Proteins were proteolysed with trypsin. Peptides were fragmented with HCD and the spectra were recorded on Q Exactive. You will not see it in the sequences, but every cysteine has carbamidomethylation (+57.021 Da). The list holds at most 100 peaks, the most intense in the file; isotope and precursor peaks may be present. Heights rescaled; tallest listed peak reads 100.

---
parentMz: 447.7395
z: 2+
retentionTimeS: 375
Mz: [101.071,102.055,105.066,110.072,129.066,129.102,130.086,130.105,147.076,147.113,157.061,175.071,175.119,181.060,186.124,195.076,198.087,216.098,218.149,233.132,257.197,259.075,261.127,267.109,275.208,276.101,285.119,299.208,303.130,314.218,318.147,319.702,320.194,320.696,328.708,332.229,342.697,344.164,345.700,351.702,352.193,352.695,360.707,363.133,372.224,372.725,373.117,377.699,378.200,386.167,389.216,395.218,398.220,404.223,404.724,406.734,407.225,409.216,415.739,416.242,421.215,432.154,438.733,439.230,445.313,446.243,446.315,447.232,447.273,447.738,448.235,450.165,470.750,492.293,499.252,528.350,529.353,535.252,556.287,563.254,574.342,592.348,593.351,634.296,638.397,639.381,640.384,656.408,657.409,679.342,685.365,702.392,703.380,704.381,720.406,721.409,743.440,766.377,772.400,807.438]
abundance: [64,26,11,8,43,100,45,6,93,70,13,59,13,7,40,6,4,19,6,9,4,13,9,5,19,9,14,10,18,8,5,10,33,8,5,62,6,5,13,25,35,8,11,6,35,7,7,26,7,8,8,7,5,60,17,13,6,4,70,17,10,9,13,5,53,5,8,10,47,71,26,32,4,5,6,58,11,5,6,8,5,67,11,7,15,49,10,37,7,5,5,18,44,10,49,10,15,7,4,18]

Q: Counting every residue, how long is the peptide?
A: It contains 8 residues.

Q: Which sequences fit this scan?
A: SSQM(ox)IGKK (almost certain, 99%)

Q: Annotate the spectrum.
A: 101.07 immonium Q; 129.10 y1-H2O; 130.09 y1-NH3; 130.11 y1-H2O iso1; 147.08 a2; 147.11 y1; 157.06 b2-H2O; 175.07 b2; 186.12 int GK; 198.09 int SQ-H2O; 216.10 int SQ; 233.13 int M(ox)I-CO; 257.20 y2-H2O; 261.13 int M(ox)I; 275.21 y2; 276.10 int QM(ox); 285.12 b3-H2O; 299.21 int IGK; 303.13 b3; 314.22 y3-H2O; 318.15 int M(ox)IG; 328.71 y6-CH4SO++; 332.23 y3; 352.19 y6-NH3++; 352.70 y6-NH3++ iso1; 360.71 y6++; 363.13 int SQM(ox); 372.22 y7-CH4SO++; 372.73 y7-CH4SO++ iso1; 386.17 b4-CH4SO; 395.22 y7-H2O++; 404.22 y7++; 404.72 y7++ iso1; 415.74 precursor-CH4SO++; 416.24 precursor-CH4SO++ iso1; 432.15 b4-H2O; 438.73 precursor-H2O++; 445.31 y4; 446.24 int M(ox)IGK; 446.32 y4 iso1; 447.74 precursor++; 450.17 b4; 499.25 b5-CH4SO; 528.35 y5-CH4SO; 529.35 y5-CH4SO iso1; 535.25 a5; 563.25 b5; 592.35 y5; 593.35 y5 iso1; 656.41 y6-CH4SO; 657.41 y6-CH4SO iso1; 703.38 y6-NH3; 704.38 y6-NH3 iso1; 720.41 y6; 721.41 y6 iso1; 743.44 y7-CH4SO; 807.44 y7

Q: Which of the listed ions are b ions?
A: b2, b3, b4 and b5.

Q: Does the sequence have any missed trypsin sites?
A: Yes, 1: after K7.